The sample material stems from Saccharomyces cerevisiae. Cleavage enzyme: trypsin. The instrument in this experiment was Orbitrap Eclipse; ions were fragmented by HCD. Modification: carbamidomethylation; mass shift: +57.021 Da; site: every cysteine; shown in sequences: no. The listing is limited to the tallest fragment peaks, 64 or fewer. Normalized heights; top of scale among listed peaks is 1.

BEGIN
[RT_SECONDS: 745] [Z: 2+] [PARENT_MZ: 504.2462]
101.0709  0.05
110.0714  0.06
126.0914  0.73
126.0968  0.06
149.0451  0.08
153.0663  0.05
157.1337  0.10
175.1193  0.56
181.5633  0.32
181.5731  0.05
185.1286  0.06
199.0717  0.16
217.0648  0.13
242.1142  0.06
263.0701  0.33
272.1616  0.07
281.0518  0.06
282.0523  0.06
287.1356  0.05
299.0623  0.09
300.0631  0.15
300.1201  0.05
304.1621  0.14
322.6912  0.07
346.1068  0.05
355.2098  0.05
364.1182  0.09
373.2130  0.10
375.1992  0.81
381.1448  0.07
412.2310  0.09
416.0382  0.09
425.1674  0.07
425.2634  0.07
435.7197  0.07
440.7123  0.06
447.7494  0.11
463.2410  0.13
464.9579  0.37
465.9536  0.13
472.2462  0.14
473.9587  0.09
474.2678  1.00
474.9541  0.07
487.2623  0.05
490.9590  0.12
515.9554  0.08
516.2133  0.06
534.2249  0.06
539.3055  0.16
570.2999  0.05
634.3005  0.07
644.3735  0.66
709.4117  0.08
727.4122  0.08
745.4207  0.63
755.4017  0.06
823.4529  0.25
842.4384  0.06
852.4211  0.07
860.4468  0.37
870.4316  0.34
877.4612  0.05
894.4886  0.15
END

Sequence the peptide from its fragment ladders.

Given a precursor m/z of 504.2462 and a charge of 2+, the neutral mass equals 1006.478 Da.

From the C-terminus, the y series, with water plus one proton (19.018) as its origin:
y1 175.1193: +156.1015 = R
y2 304.1621: +129.0428 = E
y3 375.1992: +71.0371 = A
y4 474.2678: +99.0686 = V
y? 644.3735: +170.1057 = a gap, perhaps A + V, or G + L/I
y? 745.4207: +101.0472 = T
y? 860.4468: +115.0261 = D
From the end of the y ladder to the whole peptide (MH+): 147.04 = M(+15.99)

Series: b; read from: N-terminus; start: a proton (1.007):
b2 263.0701: +262.0628 = a gap, perhaps D + M(+15.99), or M + M
b3 364.1182: +101.0481 = T
b? 534.2249: +170.1067 = a gap, perhaps A + V, or G + L/I

Result: M[+15.9949]DT{170.1067}VAER, incomplete where a mass is shown.

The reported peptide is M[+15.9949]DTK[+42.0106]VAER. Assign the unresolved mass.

170.1067 Da is K[+42.0106], whose residues add up to 170.106.
The peptide's calculated mass is 1006.475 Da.

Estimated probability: 99%
Annotated peaks: 175.1193 -> y1 +R, 304.1621 -> y2 +E, 375.1992 -> y3 +A, 474.2678 -> y4 +V, 644.3735 -> y5 +K[+42.0106], 322.6912 -> y5++, 745.4207 -> y6 +T, 373.2130 -> y6++, 860.4468 -> y7 +D, 263.0701 -> b2 +M[+15.9949]D, 364.1182 -> b3 +T, 534.2249 -> b4 +K[+42.0106], 287.1356 -> y2-NH3, 727.4122 -> y6-H2O, 842.4384 -> y7-H2O, 199.0717 -> b2-CH4SO, 300.1201 -> b3-CH4SO, 346.1068 -> b3-H2O, 516.2133 -> b4-H2O, 472.2462 -> precursor-CH4SO++, 272.1616 -> int. TK[+42.0106], 126.0914 -> immonium K(ac)-NH3